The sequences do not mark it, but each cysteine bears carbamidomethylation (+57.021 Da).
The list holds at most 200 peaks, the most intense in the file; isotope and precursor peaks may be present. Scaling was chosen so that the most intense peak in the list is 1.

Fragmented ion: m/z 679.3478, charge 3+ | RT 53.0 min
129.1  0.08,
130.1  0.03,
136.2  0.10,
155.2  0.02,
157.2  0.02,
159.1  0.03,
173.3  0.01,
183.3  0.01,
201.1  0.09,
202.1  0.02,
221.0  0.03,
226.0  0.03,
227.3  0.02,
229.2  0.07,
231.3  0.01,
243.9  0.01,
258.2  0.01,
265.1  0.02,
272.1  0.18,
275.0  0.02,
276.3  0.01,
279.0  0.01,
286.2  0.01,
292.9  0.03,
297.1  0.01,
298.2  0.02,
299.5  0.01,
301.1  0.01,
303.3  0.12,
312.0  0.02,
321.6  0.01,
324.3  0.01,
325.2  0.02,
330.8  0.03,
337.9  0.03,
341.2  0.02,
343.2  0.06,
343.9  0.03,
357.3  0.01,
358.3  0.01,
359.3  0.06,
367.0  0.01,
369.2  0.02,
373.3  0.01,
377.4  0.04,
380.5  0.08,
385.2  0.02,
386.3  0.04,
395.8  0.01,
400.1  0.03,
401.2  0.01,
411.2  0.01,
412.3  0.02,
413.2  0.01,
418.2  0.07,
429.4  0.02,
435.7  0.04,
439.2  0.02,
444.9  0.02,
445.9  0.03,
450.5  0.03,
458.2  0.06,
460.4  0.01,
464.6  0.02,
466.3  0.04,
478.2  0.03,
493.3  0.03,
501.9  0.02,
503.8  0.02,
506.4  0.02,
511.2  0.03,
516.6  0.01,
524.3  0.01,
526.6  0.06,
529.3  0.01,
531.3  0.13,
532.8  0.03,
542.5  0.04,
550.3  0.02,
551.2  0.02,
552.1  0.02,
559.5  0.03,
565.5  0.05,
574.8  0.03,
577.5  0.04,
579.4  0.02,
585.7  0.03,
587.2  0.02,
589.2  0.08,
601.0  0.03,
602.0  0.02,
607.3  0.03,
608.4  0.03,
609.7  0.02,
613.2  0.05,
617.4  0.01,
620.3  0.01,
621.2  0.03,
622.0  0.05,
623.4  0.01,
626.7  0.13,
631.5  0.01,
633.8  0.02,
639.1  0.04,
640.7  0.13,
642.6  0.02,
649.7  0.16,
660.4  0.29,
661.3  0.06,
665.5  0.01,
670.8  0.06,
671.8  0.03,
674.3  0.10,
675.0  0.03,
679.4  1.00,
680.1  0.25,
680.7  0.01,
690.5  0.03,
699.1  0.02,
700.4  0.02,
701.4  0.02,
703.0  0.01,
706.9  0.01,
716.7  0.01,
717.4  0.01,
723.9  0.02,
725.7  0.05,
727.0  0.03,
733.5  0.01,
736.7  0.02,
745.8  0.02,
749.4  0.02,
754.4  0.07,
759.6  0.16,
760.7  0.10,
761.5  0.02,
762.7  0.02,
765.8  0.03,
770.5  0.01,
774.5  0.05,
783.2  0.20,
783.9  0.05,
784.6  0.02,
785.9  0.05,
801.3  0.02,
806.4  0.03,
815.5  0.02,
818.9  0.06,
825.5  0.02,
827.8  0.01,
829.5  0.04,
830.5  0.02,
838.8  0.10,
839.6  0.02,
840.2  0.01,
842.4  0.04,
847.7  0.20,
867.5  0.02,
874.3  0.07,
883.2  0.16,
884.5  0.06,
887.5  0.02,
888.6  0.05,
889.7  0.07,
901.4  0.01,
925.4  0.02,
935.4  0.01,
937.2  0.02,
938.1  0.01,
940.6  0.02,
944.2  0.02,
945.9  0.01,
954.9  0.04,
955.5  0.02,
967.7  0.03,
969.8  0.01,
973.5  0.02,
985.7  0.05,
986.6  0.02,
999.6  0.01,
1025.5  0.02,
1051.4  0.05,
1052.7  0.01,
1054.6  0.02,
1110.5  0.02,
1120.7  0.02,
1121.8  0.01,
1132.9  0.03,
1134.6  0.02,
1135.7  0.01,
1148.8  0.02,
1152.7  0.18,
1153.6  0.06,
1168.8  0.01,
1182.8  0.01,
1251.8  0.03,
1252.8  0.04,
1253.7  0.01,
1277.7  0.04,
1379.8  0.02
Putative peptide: [Carbamyl]-DLAEGQKVTYEVEIDRK
Estimated probability: 0.60
Identified fragments: 129.1: y1-H2O; 136.2: imm. Y; 159.1: b1; 272.1: b2; 303.3: y2; 343.2: b3; 418.2: y3; 444.9: y7^2+; 493.3: b9^2+; 511.2: b5-H2O; 526.6: y8^2+; 529.3: b5; 531.3: y4; 574.8: b10^2+; 626.7: y10^2+; 660.4: y5; 661.3: y5 iso1; 690.5: y11^2+; 754.4: y12^2+; 759.6: y6; 760.7: y6 iso1; 783.2: y13^2+; 847.7: y14^2+; 883.2: y15^2+; 884.5: b8; 888.6: y7; 985.7: b9; 986.6: b9 iso1; 1051.4: y8; 1152.7: y9; 1153.6: y9 iso1; 1251.8: y10; 1277.7: b11; 1379.8: y11

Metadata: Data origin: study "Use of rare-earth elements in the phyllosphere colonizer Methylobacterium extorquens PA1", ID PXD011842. Species sampled: Methylorubrum extorquens PA1. Experimental condition: strain: PA1; material: bacterial cells. Proteins were digested with trypsin. Recorded with HCD fragmentation (instrument: Orbitrap Fusion). Low-resolution MS/MS; allow 0.5 m/z on fragment masses.